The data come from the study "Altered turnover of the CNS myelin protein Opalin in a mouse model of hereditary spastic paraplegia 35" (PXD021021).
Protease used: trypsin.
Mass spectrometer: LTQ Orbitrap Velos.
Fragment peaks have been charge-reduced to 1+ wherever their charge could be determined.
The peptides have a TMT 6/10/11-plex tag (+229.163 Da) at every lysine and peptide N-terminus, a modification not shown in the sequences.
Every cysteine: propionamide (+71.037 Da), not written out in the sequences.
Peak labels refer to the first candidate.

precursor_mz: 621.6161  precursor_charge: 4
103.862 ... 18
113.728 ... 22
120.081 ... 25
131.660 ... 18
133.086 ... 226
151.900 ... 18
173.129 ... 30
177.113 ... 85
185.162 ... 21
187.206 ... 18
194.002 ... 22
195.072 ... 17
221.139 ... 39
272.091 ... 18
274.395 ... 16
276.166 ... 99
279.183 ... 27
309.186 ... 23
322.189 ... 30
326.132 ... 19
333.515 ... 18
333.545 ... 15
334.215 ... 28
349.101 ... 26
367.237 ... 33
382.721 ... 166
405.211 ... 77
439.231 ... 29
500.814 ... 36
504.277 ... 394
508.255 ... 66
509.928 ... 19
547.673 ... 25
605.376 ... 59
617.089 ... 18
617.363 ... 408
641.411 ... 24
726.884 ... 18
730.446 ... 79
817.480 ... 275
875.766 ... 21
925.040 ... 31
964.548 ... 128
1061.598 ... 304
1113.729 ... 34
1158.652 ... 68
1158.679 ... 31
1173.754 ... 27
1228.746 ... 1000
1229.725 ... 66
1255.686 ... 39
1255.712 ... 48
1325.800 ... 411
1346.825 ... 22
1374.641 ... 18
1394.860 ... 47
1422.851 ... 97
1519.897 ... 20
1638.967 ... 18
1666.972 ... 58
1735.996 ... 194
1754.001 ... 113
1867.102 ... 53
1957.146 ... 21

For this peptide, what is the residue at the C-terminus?
R = arginine.

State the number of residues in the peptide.
It contains 17 residues.

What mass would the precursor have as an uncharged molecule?
2482.435 Da, the result of (m/z minus 1.00728) times 4.

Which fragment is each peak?
- 276.166: y2
- 405.211: y3
- 504.277: y4
- 617.363: y5
- 309.186: y5^2
- 730.446: y6
- 817.480: y7
- 964.548: y8
- 1061.598: y9
- 1158.652: y10
- 1255.712: y11
- 322.189: b3^2
- 500.814: b4^2
- 334.215: b4^3
- 1113.729: b5
- 1228.746: b6
- 1325.800: b7
- 1422.851: b8
- 1519.897: b9
- 1666.972: b10
- 1754.001: b11
- 1867.102: b12
- 1735.996: b11-H2O
- 925.040: b12-H2O^2
- 1394.860: a8
- 1638.967: a10
- 439.231: int. PPPF
- 120.081: imm(F)

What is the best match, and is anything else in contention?
#1 IYHKLDPPPFSLIVETR (99%)

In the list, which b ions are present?
b3, b4, b5, b6, b7, b8, b9, b10, b11 and b12.

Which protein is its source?
Synaptojanin-1 (Synj1, Q8CHC4), residues 9 to 25.

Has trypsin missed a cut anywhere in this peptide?
Count: 1. Location: after K4.

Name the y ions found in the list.
y2, y3, y4, y5, y6, y7, y8, y9, y10 and y11.